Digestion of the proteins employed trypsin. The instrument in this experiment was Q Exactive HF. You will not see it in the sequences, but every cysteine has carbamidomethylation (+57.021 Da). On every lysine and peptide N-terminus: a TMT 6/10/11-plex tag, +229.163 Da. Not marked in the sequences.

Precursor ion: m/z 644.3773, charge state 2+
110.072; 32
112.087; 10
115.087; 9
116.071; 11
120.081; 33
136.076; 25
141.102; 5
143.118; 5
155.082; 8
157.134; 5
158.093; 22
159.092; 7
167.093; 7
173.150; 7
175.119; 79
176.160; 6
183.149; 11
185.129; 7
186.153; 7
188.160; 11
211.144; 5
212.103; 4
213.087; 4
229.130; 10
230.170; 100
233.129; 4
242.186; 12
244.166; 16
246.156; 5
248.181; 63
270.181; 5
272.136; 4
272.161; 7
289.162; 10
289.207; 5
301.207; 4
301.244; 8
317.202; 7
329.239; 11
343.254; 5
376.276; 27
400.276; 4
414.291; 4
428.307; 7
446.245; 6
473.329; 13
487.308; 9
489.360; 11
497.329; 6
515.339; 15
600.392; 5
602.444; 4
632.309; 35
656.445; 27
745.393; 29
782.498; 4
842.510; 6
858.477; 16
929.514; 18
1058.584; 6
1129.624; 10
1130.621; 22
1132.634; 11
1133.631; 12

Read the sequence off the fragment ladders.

For precursor m/z 644.3773 and charge 2+: neutral mass 1286.740 Da.

The y-ion series, read from the C-terminus, with a start of 19.018 (water plus a proton):
y1 175.119: +156.101 = R
y2 246.156: +71.037 = A
y ion 656.445: +410.289 = an unresolved gap
y ion 842.510: +186.065 = a gap that may be W, or A + D, or E + G (this step gives no order)
Gap between the last y ion and the whole peptide (MH+): 445.24 = a gap that may be D + T, or E + S, after taking off the terminal +229.16 (this step gives no order)

b series, N-terminal residue first, counted from a proton (1.007):
b1 317.202: +316.195 = S with the terminal +229.16
b2 446.245: +129.043 = E
b ion 632.309: +186.064 = a gap that may be W, or A + D, or E + G (this step gives no order)
b ion 745.393: +113.084 = L/I
b ion 858.477: +113.084 = L/I
b ion 929.514: +71.037 = A
Remaining mass between the last b ion and MH+ - H2O: 340.22 = an unresolved gap

Across the two ladders, b 929.514 to the complement of y 246.156: 113.08 = L/I

Partial sequence: SE[gap 186.064]LLALAR. Mass does not tell L from I, so L stands for either.

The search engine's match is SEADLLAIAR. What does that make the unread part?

186.064 Da is AD, whose residues add up to 186.064.
Peptide mass: 1286.740 Da (calculated).

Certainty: almost certain, 99%
Explained peaks:
m/z 175.119: y(1) +R
m/z 246.156: y(2) +A
m/z 656.445: y(6)
m/z 842.510: y(8) +AD
m/z 317.202: b(1) +S
m/z 446.245: b(2) +E
m/z 632.309: b(4) +AD
m/z 745.393: b(5) +L
m/z 858.477: b(6) +L
m/z 929.514: b(7) +A
m/z 158.093: y(1)-NH3
m/z 229.130: y(2)-NH3
m/z 289.207: a(1)
m/z 112.087: Imm-R-NH3
m/z 230.170: cleaved tag